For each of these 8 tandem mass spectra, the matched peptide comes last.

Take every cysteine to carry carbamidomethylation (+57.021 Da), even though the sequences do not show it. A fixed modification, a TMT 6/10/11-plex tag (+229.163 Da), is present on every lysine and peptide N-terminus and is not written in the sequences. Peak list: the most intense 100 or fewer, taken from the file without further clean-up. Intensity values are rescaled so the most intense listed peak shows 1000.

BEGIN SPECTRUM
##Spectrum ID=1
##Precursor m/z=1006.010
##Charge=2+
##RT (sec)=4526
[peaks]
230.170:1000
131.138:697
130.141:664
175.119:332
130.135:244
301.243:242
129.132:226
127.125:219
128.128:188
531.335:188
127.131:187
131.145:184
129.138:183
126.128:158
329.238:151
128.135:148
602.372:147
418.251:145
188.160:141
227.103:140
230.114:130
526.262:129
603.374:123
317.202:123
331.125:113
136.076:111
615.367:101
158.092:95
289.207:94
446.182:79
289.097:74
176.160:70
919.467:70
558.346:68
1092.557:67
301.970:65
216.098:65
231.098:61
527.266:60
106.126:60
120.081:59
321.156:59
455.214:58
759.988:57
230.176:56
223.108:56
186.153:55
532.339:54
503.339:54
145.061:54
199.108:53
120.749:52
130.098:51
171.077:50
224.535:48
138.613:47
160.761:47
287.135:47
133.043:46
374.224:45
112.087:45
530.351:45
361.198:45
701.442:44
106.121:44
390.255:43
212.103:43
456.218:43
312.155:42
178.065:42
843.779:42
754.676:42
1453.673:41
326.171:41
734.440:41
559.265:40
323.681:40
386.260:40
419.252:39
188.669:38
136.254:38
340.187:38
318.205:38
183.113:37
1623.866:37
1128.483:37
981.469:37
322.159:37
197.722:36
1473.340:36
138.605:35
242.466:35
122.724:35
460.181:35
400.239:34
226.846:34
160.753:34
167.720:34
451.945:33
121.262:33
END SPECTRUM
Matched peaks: intact tag 230.17; reporter 131.14; reporter 130.14; y1 175.12; reporter 130.14; a1 301.24; reporter 129.13; reporter 127.13; reporter 128.13; reporter 127.13; reporter 131.15; reporter 129.14; reporter 126.13; b1 329.24; reporter 128.14; int. SGAD 331.13; b4 615.37; y1-17 158.09; y3-17 446.18; y7 919.47; b3 558.35; b9 1092.56; int. SGA 216.10; imm F 120.08; int. TQG 287.14; imm C(cam) 133.04; imm R-17 112.09; a3 530.35; y13 1453.67; y4-17 559.27
Putative peptide: VTQGFSGADLTEICQR (confidence 90%)

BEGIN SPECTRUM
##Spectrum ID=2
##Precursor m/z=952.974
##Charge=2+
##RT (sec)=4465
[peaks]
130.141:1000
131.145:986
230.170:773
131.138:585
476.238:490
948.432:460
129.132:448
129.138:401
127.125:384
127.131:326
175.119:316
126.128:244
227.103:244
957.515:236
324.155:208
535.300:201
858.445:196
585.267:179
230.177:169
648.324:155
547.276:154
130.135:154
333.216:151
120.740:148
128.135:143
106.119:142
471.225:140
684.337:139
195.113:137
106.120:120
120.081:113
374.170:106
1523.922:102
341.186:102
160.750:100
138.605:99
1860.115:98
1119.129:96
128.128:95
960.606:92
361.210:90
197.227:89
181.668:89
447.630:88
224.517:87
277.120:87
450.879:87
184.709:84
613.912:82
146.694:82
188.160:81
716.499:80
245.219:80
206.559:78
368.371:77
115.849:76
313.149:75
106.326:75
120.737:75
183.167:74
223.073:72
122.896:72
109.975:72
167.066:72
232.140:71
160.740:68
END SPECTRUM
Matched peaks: reporter 130.14; reporter 131.15; intact tag 230.17; reporter 131.14; b2 476.24; b7 948.43; reporter 129.13; reporter 129.14; reporter 127.13; reporter 127.13; y1 175.12; reporter 126.13; y8 957.52; int. PPE 324.16; y4 535.30; y7 858.45; int. PPEFN 585.27; b4 648.32; b3 547.28; reporter 130.14; a1 333.22; reporter 128.14; int. PPEF 471.23; int. PPEFNV 684.34; imm F 120.08; int. PEF 374.17; reporter 128.13; b1 361.21
Putative peptide: MDATANDVPPEFNVR (confidence 99%)

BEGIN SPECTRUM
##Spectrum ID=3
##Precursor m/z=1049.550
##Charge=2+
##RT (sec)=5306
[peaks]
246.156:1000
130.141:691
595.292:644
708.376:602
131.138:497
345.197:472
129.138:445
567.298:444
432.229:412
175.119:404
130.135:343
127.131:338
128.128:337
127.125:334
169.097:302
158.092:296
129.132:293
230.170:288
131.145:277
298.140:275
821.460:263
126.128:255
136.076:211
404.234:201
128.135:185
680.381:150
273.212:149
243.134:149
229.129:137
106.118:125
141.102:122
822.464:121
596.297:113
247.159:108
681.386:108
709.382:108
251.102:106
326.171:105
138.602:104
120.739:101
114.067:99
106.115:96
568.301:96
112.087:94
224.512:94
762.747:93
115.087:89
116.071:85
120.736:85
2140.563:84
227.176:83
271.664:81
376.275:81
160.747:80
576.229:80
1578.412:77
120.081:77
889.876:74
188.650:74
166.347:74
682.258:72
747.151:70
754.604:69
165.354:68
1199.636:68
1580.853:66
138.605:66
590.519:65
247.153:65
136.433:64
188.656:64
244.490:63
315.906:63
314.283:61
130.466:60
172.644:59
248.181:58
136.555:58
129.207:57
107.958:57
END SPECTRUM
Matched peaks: y2 246.16; reporter 130.14; b3 595.29; b4 708.38; reporter 131.14; b1 345.20; reporter 129.14; a3 567.30; b2 432.23; y1 175.12; reporter 130.14; reporter 127.13; reporter 128.13; reporter 127.13; int. PA 169.10; y1-17 158.09; reporter 129.13; intact tag 230.17; reporter 131.15; int. PAE 298.14; b5 821.46; reporter 126.13; imm Y 136.08; a2 404.23; reporter 128.14; a4 680.38; int. LE 243.13; y2-17 229.13; int. PA-28 141.10; b5 M+1 822.46; b3 M+1 596.30; y2 M+1 247.16; a4 M+1 681.39; b4 M+1 709.38; int. SY 251.10; a3 M+1 568.30; imm R-17 112.09; int. LI 227.18; int. PAEYD 576.23
Putative peptide: DSYLILETLPAEYDAR (confidence 90%)

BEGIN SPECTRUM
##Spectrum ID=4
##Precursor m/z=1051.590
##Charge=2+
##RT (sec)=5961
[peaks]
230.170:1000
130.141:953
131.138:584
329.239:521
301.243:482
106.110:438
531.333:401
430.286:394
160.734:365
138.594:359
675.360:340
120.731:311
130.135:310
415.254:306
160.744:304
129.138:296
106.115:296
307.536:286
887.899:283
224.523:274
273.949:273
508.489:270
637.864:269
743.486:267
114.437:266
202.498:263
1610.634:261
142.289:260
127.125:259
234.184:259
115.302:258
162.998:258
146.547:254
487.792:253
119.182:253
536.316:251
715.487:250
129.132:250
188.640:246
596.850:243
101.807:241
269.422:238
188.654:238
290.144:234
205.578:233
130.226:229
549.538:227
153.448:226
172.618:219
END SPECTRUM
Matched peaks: intact tag 230.17; reporter 130.14; reporter 131.14; b1 329.24; a1 301.24; b3 531.33; b2 430.29; y5 675.36; reporter 130.14; reporter 129.14; b5 743.49; reporter 127.13; a5 715.49; reporter 129.13
Putative peptide: VTTVLLVDELDILCNR (confidence 90%)

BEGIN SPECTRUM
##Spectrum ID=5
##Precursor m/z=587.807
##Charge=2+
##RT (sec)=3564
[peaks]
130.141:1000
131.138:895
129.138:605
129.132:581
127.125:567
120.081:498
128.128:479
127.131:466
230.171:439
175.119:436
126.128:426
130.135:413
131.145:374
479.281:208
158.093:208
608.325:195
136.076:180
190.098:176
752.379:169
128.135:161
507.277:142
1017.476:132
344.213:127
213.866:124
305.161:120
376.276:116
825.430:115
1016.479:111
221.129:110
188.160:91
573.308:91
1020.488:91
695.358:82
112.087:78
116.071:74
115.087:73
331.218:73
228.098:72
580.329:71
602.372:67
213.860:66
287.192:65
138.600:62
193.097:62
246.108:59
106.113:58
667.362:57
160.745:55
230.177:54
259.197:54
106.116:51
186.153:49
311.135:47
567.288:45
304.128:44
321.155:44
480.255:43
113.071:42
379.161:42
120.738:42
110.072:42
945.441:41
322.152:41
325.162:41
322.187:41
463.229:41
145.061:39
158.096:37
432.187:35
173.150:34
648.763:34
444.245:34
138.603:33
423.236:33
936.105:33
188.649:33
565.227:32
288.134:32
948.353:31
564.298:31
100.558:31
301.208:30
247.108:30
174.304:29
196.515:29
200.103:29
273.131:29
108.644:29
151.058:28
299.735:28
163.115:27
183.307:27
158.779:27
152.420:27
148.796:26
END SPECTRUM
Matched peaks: reporter 130.14; reporter 131.14; reporter 129.14; reporter 129.13; reporter 127.13; imm F 120.08; reporter 128.13; reporter 127.13; intact tag 230.17; y1 175.12; reporter 126.13; reporter 130.14; reporter 131.15; a3 479.28; y1-17 158.09; b4 608.33; imm Y 136.08; b6 752.38; reporter 128.14; b3 507.28; b2 344.21; y2-17 305.16; b5 695.36; imm R-17 112.09; int. TSG-18 228.10; a4 580.33; b1 287.19; int. TSG 246.11; a5 667.36; a1 259.20; y5 567.29; y4 480.26; y2 322.19; y4-17 463.23; int. SG 145.06; y3 423.24
Putative peptide: GGYTSGTFR (confidence 99%)

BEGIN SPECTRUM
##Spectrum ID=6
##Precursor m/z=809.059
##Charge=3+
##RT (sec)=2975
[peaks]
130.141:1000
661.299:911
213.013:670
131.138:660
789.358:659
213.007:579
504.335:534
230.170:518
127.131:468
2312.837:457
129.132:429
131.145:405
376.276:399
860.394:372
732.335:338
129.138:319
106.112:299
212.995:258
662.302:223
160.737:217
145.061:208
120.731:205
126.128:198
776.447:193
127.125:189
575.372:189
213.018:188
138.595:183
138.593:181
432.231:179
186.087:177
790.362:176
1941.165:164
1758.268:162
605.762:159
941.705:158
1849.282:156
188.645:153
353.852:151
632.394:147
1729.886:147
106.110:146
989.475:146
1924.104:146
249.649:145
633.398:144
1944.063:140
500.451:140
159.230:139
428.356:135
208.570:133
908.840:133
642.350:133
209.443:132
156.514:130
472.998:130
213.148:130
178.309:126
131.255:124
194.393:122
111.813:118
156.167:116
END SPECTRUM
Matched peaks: reporter 130.14; b4 661.30; reporter 131.14; b6 789.36; y3 504.34; intact tag 230.17; reporter 127.13; reporter 129.13; reporter 131.15; y1 376.28; b7 860.39; b5 732.34; reporter 129.14; b4 M+1 662.30; reporter 126.13; y7 776.45; reporter 127.13; y4 575.37; b2 432.23; int. GAG 186.09; b6 M+1 790.36; y5 632.39
Putative peptide: SDNDAGATANAGSGSGSGSGAGAK (confidence 90%)

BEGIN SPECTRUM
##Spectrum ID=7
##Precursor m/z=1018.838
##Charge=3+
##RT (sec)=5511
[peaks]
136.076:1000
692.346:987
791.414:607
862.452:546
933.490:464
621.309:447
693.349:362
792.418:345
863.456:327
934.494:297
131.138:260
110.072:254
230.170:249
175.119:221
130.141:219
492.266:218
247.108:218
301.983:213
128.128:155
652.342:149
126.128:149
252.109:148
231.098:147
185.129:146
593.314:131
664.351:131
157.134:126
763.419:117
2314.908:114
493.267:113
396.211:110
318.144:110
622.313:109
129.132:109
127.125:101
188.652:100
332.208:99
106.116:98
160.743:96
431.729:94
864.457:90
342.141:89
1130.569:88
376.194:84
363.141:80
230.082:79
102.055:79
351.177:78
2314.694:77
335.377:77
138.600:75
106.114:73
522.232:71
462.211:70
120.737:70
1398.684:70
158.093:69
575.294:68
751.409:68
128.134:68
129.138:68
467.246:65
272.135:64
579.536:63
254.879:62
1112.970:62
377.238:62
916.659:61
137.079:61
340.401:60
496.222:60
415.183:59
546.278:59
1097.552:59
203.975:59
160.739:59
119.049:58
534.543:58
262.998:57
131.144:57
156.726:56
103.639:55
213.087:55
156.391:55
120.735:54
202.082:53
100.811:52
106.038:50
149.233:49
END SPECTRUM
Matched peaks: imm Y 136.08; b4 692.35; b5 791.41; b6 862.45; b7 933.49; b3 621.31; b4 M+1 693.35; b5 M+1 792.42; b6 M+1 863.46; b7 M+1 934.49; reporter 131.14; imm H 110.07; intact tag 230.17; y1 175.12; reporter 130.14; b2 492.27; reporter 128.13; y5 652.34; reporter 126.13; int. NH 252.11; int. TE 231.10; int. AI 185.13; a3 593.31; a4 664.35; int. AI-28 157.13; a5 763.42; b2 M+1 493.27; b3 M+1 622.31; reporter 129.13; reporter 127.13; b6 M+2 864.46; y9 1130.57; y3 376.19; imm E 102.06; int. NHV 351.18; y4-17 522.23; y1-17 158.09; y6 751.41; reporter 128.13; reporter 129.14; y2-17 272.14; b1 377.24; imm Y M+1 137.08; int. DEAV 415.18; reporter 131.14; int. TE-18 213.09; int. SN 202.08
Putative peptide: FDEAVAAYTEAIALDDQNHVLYSNR (confidence 99%)

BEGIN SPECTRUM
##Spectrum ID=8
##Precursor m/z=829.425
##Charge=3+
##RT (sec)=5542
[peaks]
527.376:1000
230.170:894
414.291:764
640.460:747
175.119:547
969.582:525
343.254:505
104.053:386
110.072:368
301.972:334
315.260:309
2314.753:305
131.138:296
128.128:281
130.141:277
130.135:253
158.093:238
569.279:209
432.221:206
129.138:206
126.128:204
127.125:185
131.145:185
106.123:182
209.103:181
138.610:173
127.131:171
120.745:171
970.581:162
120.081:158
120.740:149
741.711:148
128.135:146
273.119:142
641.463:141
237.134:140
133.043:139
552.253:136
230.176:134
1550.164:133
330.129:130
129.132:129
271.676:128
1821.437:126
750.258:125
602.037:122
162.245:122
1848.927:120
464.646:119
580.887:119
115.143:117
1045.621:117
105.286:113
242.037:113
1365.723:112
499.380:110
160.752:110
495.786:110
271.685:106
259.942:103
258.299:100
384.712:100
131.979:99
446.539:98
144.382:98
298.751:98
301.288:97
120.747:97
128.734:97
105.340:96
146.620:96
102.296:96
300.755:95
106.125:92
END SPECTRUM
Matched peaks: b3 527.38; intact tag 230.17; b2 414.29; b4 640.46; y1 175.12; b7 969.58; b1 343.25; imm M 104.05; imm H 110.07; a1 315.26; reporter 131.14; reporter 128.13; reporter 130.14; reporter 130.14; y1-17 158.09; y5 569.28; y4 432.22; reporter 129.14; reporter 126.13; reporter 127.13; reporter 131.15; int. HA 209.10; reporter 127.13; b7 M+1 970.58; reporter 128.14; y2-17 273.12; b4 M+1 641.46; int. VH 237.13; imm C(cam) 133.04; y5-17 552.25; int. VDD 330.13; reporter 129.13; a3 499.38
Putative peptide: IAILVDDMADTCGTIVHAADR (confidence 90%)

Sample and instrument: The biological source of the sample is Drosophila melanogaster. Conditions of this sample: material: whole embryos; time: 3-5 h after egg laying (post-MZT); extract: iPOND streptavidin pull-down of EdU-labelled nascent chromatin; multiplexed conditions: EdU pulse and thymidine chase replicates. Cleaved with trypsin. Fragment ions were generated by HCD.